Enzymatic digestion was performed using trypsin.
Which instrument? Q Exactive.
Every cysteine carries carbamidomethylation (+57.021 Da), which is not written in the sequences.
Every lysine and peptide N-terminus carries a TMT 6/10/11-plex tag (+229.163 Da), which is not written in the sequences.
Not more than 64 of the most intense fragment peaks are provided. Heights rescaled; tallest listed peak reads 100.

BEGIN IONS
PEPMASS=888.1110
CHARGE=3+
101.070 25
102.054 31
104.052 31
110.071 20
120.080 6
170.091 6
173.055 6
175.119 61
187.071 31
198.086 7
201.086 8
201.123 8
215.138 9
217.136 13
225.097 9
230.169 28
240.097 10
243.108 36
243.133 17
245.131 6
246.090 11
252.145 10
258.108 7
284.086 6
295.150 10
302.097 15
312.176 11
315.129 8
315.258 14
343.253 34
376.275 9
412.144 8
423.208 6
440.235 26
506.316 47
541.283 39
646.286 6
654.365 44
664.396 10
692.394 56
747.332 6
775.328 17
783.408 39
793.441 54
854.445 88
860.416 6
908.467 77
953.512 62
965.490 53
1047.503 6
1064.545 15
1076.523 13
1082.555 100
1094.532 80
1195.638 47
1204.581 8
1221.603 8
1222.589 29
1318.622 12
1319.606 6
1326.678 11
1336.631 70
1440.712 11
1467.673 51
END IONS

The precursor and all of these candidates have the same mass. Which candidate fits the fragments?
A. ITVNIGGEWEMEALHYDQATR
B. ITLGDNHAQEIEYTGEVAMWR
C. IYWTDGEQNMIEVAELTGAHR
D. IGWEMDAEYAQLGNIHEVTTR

The answer is C. How many b and y ions does each candidate match? 3 for A, 2 for B, 22 for C and 2 for D.

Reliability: very strong
Peaks accounted for: Q immonium = 101.070, E immonium = 102.054, M immonium = 104.052, H immonium = 110.071, DG internal = 173.055, y1 = 175.119, GE internal = 187.071, AE internal = 201.086, LT internal = 215.138, MI-CO internal = 217.136, tag ion = 230.169, EQ-H2O internal = 240.097, QN internal = 243.108, IE internal = 243.133, MI internal = 245.131, NM internal = 246.090, EQ internal = 258.108, DGE-H2O internal = 284.086, y2-NH3 = 295.150, DGE internal = 302.097, y2 = 312.176, GEQ internal = 315.129, a1 = 315.258, b1 = 343.253, y4-NH3 = 423.208, y4 = 440.235, b2 = 506.316, y5 = 541.283, y6 = 654.365, a3 = 664.396, b3 = 692.394, y7 = 783.408, b4 = 793.441, y8 = 854.445, b5 = 908.467, y9 = 953.512, b6 = 965.490, y10-H2O = 1064.545, b7-H2O = 1076.523, y10 = 1082.555, b7 = 1094.532, y11 = 1195.638, b8-H2O = 1204.581, b8 = 1222.589, b9-H2O = 1318.622, b9-NH3 = 1319.606, y12 = 1326.678, b9 = 1336.631, y13 = 1440.712, b10 = 1467.673